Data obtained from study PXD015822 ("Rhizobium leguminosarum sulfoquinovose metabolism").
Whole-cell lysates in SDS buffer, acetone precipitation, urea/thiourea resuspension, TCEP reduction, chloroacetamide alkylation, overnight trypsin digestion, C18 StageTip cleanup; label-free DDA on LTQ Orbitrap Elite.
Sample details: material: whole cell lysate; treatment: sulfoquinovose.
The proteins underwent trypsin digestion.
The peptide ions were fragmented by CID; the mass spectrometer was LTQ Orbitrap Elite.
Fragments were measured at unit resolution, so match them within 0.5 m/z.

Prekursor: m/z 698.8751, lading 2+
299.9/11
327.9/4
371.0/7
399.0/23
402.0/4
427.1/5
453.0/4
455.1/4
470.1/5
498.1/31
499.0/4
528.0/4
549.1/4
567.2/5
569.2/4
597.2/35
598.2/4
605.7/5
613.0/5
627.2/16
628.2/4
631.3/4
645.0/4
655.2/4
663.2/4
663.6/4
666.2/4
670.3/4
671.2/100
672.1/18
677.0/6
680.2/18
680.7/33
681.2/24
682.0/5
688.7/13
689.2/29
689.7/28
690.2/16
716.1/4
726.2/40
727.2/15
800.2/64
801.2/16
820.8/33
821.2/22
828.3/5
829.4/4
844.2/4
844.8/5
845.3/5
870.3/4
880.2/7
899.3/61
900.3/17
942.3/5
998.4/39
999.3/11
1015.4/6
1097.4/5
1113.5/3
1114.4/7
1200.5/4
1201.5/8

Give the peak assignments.
y3	402.0
y6	671.2
y7	800.2
y8	899.3
y9	998.4
y10	1097.4
y10^2+	549.1
y11^2+	605.7
y12^2+	663.2
b3	299.9
b4	399.0
b5	498.1
b6	597.2
b7	726.2
b9	880.2
a4	371.0
a5	470.1
a6	569.2
precursor-18^2+	689.7
b6 iso1	598.2
y6 iso1	672.1
b7 iso1	727.2
y7 iso1	801.2
y8 iso1	900.3
y9 iso1	999.3

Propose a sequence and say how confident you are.
ADLVVVEPGDINR (0.99)

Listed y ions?
y3, y6, y7, y8, y9, y10, y11 and y12.

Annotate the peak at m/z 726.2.
m/z 726.2 is identified as b7, representing the first 7 residues (ADLVVVE), charge 1+.

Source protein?
Alpha-D-ribose 1-methylphosphonate 5-triphosphate diphosphatase (A4A59_11650, A0A154INN7, Rhizobium leguminosarum), residues 352 to 364; number of other genes with the same peptide: 12.